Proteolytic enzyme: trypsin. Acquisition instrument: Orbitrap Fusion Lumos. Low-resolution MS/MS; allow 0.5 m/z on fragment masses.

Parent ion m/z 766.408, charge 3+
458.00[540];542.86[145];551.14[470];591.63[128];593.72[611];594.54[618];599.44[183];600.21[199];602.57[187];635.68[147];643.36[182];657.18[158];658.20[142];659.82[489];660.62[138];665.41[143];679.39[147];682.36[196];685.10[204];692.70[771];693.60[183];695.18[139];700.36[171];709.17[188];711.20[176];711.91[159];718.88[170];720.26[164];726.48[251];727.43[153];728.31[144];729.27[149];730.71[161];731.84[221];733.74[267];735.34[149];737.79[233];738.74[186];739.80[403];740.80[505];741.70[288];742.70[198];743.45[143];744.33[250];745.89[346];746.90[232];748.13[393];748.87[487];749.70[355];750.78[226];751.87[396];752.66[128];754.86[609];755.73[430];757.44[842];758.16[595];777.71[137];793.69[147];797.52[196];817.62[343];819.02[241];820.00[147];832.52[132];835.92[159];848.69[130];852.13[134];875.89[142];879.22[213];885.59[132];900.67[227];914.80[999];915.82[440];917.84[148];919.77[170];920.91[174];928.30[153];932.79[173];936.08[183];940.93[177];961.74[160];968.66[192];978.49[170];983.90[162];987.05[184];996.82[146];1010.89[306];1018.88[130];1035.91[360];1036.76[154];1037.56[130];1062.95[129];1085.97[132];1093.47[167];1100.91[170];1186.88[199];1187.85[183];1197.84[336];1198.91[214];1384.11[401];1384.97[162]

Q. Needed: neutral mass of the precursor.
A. It comes to 2296.202 Da, via (m/z − 1.00728) × 3.

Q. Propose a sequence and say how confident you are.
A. INDDYRPPLIWPSQGTVAVR
Chance of being right: 0.95
Also possible: none

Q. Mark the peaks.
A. y6 602.57, y7 730.71, y8 817.62, y9 914.80, y10 1100.91, y10 2+ 551.14, y16 2+ 920.91, y17 2+ 978.49, y18 2+ 1035.91, b10 1197.84, b11 2+ 692.70, b14 2+ 848.69, y9 13C 915.82, b10 13C 1198.91

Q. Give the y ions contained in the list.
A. y6, y7, y8, y9, y10, y16, y17 and y18.